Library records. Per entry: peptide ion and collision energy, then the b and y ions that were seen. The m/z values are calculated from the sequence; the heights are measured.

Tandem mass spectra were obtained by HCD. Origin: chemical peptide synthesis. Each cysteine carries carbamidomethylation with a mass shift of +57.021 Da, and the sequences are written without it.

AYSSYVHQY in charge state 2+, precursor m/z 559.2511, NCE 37
m/z 447.199, intensità 100 <y(3)>;
m/z 546.267, intensità 49 <y(4)>;
m/z 235.108, intensità 46 <b(2)>;
m/z 883.394, intensità 29 <y(7)>;
m/z 310.140, intensità 25 <y(2)>;
m/z 796.362, intensità 13 <y(6)>;
m/z 182.081, intensità 11 <y(1)>;
m/z 709.330, intensità 9 <y(5)>;
m/z 322.140, intensità 4 <b(3)>

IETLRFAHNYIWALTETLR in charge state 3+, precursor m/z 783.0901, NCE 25
m/z 623.322, intensità 100 <b(10)^2>;
m/z 989.541, intensità 83 <y(8)>;
m/z 679.864, intensità 80 <b(11)^2>;
m/z 541.791, intensità 52 <b(9)^2>;
m/z 803.462, intensità 39 <y(7)>;
m/z 808.423, intensità 32 <b(13)^2>;
m/z 1102.625, intensità 29 <y(9)>;
m/z 772.904, intensità 26 <b(12)^2>;
m/z 732.425, intensità 24 <y(6)>;
m/z 619.341, intensità 20 <y(5)>;
m/z 864.965, intensità 14 <b(14)^2>;
m/z 484.769, intensità 14 <b(8)^2>;
m/z 1265.689, intensità 10 <y(10)>;
m/z 758.899, intensità 9 <y(12)^2>;
m/z 1053.068, intensità 8 <y(17)^2>;
m/z 968.531, intensità 8 <b(8)>;
m/z 243.134, intensità 7 <b(2)>;
m/z 1379.732, intensità 6 <y(11)>;
m/z 344.182, intensità 6 <b(3)>;
m/z 831.472, intensità 6 <b(7)>;
m/z 1030.534, intensità 6 <b(17)^2>;
m/z 1358.722, intensità 5 <b(11)>;
m/z 389.251, intensità 4 <y(3)>;
m/z 518.293, intensità 4 <y(4)>

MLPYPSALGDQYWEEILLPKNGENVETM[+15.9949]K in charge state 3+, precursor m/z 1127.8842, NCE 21
m/z 1439.202, intensità 100 <y(25)^2>;
m/z 505.248, intensità 35 <b(4)>;
m/z 245.132, intensità 33 <b(2)>;
m/z 1255.099, intensità 31 <y(21)^2>;
m/z 342.185, intensità 25 <b(3)>;
m/z 1311.641, intensità 21 <y(22)^2>;
m/z 1569.260, intensità 21 <y(27)^2>;
m/z 873.454, intensità 10 <b(8)>;
m/z 1262.604, intensità 7 <y(11)>;
m/z 1520.734, intensità 7 <y(26)^2>;
m/z 631.806, intensità 6 <y(11)^2>

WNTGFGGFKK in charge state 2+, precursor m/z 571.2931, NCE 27
m/z 841.457, intensità 100 <y(8)>;
m/z 301.130, intensità 48 <b(2)>;
m/z 740.409, intensità 45 <y(7)>;
m/z 955.500, intensità 43 <y(9)>;
m/z 536.319, intensità 21 <y(5)>;
m/z 147.113, intensità 18 <y(1)>;
m/z 478.253, intensità 15 <y(9)^2>;
m/z 402.177, intensità 14 <b(3)>;
m/z 683.388, intensità 13 <y(6)>;
m/z 421.232, intensità 7 <y(8)^2>;
m/z 275.208, intensità 7 <y(2)>;
m/z 479.298, intensità 4 <y(4)>;
m/z 995.473, intensità 4 <b(9)>;
m/z 422.276, intensità 2 <y(3)>;
m/z 459.199, intensità 2 <b(4)>;
m/z 606.267, intensità 2 <b(5)>;
m/z 663.289, intensità 1 <b(6)>;
m/z 867.378, intensità 1 <b(8)>;
m/z 370.708, intensità 1 <y(7)^2>;
m/z 342.197, intensità 1 <y(6)^2>;
m/z 720.310, intensità 1 <b(7)>

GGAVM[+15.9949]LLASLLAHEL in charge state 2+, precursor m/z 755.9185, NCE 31
m/z 853.478, intensità 100 <y(8)>;
m/z 966.562, intensità 90 <y(9)>;
m/z 398.203, intensità 69 <y(3)>;
m/z 782.441, intensità 61 <y(7)>;
m/z 1079.646, intensità 50 <y(10)>;
m/z 186.087, intensità 46 <b(3)>;
m/z 285.156, intensità 38 <b(4)>;
m/z 469.241, intensità 37 <y(4)>;
m/z 1226.681, intensità 36 <y(11)>;
m/z 582.325, intensità 34 <y(5)>;
m/z 432.191, intensità 31 <b(5)>;
m/z 545.275, intensità 26 <b(6)>;
m/z 695.409, intensità 23 <y(6)>;
m/z 658.359, intensità 20 <b(7)>;
m/z 132.102, intensità 16 <y(1)>;
m/z 729.396, intensità 15 <b(8)>;
m/z 698.897, intensità 10 <y(13)^2>

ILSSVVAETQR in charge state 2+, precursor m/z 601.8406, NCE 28
m/z 976.506, intensità 100 <y(9)>;
m/z 703.373, intensità 63 <y(6)>;
m/z 604.305, intensità 37 <y(5)>;
m/z 227.175, intensità 29 <b(2)>;
m/z 889.474, intensità 19 <y(8)>;
m/z 802.442, intensità 14 <y(7)>;
m/z 533.268, intensità 10 <y(4)>;
m/z 1089.590, intensità 9 <y(10)>;
m/z 404.225, intensità 8 <y(3)>;
m/z 314.207, intensità 6 <b(3)>;
m/z 500.308, intensità 3 <b(5)>;
m/z 175.119, intensità 2 <y(1)>;
m/z 401.239, intensità 2 <b(4)>;
m/z 599.376, intensità 1 <b(6)>;
m/z 303.178, intensità 1 <y(2)>;
m/z 352.190, intensità 1 <y(6)^2>

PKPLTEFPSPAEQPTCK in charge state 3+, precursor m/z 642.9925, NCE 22
m/z 465.721, intensità 100 <y(8)^2>;
m/z 557.763, intensità 54 <y(10)^2>;
m/z 930.435, intensità 44 <y(8)>;
m/z 499.271, intensità 39 <b(9)^2>;
m/z 631.298, intensità 33 <y(11)^2>;
m/z 851.411, intensità 30 <y(15)^2>;
m/z 505.244, intensità 29 <y(4)>;
m/z 813.451, intensità 27 <b(7)>;
m/z 997.535, intensità 24 <b(9)>;
m/z 226.155, intensità 21 <b(2)>;
m/z 711.867, intensità 17 <b(13)^2>;
m/z 455.755, intensità 17 <b(8)^2>;
m/z 1017.467, intensità 15 <y(9)>;
m/z 633.302, intensità 15 <y(5)>;
m/z 547.798, intensità 15 <b(10)^2>;
m/z 147.113, intensità 13 <y(1)>;
m/z 647.838, intensità 12 <b(12)^2>;
m/z 762.345, intensità 11 <y(6)>;
m/z 1114.520, intensità 10 <y(10)>;
m/z 407.229, intensità 9 <b(7)^2>;
m/z 583.316, intensità 7 <b(11)^2>

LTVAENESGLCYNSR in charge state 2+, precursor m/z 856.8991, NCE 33
m/z 956.425, intensità 100 <y(8)>;
m/z 1199.511, intensità 71 <y(10)>;
m/z 1399.591, intensità 63 <y(12)>;
m/z 1328.554, intensità 54 <y(11)>;
m/z 699.288, intensità 50 <y(5)>;
m/z 869.393, intensità 47 <y(7)>;
m/z 215.139, intensità 36 <b(2)>;
m/z 1085.468, intensità 34 <y(9)>;
m/z 376.194, intensità 21 <y(3)>;
m/z 385.245, intensità 21 <b(4)>;
m/z 175.119, intensità 21 <y(1)>;
m/z 539.257, intensità 21 <y(4)>;
m/z 812.372, intensità 17 <y(6)>;
m/z 800.357, intensità 12 <y(14)^2>;
m/z 314.207, intensità 10 <b(3)>;
m/z 262.151, intensità 9 <y(2)>

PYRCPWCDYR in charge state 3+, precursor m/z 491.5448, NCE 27
m/z 688.287, intensità 100 <y(9)^2>;
m/z 338.182, intensità 75 <y(2)>;
m/z 613.240, intensità 44 <y(4)>;
m/z 568.226, intensità 42 <b(8)^2>;
m/z 606.755, intensità 34 <y(8)^2>;
m/z 430.697, intensità 21 <b(6)^2>;
m/z 453.209, intensità 14 <y(3)>;
m/z 577.255, intensità 8 <b(4)>;
m/z 289.131, intensità 8 <b(4)^2>;
m/z 799.319, intensità 7 <y(5)>;
m/z 337.658, intensità 6 <b(5)^2>;
m/z 510.713, intensità 5 <b(7)^2>;
m/z 860.387, intensità 5 <b(6)>;
m/z 175.119, intensità 4 <y(1)>;
m/z 307.124, intensità 4 <y(4)^2>;
m/z 896.372, intensità 4 <y(6)>;
m/z 448.690, intensità 4 <y(6)^2>;
m/z 261.123, intensità 3 <b(2)>;
m/z 674.308, intensità 1 <b(5)>;
m/z 1056.403, intensità 1 <y(7)>;
m/z 209.116, intensità 1 <b(3)^2>;
m/z 528.705, intensità 1 <y(7)^2>